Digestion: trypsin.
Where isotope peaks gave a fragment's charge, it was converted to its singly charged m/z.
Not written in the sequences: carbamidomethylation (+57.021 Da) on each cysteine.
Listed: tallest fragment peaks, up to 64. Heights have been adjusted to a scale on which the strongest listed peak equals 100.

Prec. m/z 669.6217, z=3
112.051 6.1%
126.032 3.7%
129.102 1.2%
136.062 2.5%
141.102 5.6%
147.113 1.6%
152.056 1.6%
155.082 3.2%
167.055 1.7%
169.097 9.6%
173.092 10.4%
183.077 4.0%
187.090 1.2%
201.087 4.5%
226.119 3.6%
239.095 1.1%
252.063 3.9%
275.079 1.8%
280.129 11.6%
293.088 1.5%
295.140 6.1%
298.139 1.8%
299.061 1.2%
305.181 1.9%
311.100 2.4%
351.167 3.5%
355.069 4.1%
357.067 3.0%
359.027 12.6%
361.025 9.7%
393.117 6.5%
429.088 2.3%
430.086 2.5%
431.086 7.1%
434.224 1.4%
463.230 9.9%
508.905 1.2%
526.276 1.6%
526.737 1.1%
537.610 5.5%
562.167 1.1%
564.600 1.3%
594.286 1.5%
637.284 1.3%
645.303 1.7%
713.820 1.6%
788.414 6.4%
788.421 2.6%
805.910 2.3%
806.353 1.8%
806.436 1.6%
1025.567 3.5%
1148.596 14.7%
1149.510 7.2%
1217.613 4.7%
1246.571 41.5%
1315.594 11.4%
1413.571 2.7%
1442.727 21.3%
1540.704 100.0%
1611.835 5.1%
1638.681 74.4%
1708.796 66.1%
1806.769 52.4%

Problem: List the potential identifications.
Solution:
1. EAPAPQS[Phospho]PPPS[Phospho]PEKEASK	very strong, 99%

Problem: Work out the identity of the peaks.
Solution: 1540.70 y(14)-H3PO4+; 1638.68 y(14)+; 1708.80 y(16)-H3PO4+; 1806.77 y(16)+; 1246.57 y(11)+; 1148.60 y(11)-H3PO4+; 280.13 b(3)-H2O+; 1315.59 y(12)-H3PO4+; 173.09 a(2)+; 169.10 AP internal; 1149.51 y(10)+; 393.12 PQS[Phospho] internal; 788.41 y(7)+; 141.10 AP-CO internal; 201.09 b(2)+; 183.08 b(2)-H2O+; 226.12 PQ internal; 351.17 b(4)-H2O+; 1413.57 y(12)+; 305.18 y(3)+; 298.14 b(3)+; 526.28 y(10)-H3PO4++; 147.11 y(1)+; 594.29 b(6)+; 434.22 y(4)+; 129.10 y(1)-H2O+; 526.74 y(9)++

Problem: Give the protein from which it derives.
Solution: Anoctamin (A0A913Y8U2), residues 677 to 694.

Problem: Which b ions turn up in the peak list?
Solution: b2, b3 and b6.